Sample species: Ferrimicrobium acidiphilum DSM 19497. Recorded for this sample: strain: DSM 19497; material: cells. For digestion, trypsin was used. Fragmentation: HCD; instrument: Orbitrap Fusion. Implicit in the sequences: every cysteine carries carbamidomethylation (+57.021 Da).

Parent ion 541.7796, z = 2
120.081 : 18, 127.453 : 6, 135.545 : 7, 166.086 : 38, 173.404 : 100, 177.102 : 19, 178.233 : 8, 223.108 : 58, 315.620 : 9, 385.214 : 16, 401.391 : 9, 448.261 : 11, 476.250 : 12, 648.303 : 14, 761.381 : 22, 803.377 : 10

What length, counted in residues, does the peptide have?
11 residues.

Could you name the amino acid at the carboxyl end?
Phenylalanine, F.

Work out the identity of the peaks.
y2+ 223.108, y1+ 166.086, b8+ 761.381, F immonium 120.081, b7+ 648.303, b5+ 476.250

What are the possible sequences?
YGGVVGDIVGF 99%

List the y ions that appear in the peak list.
y1 and y2.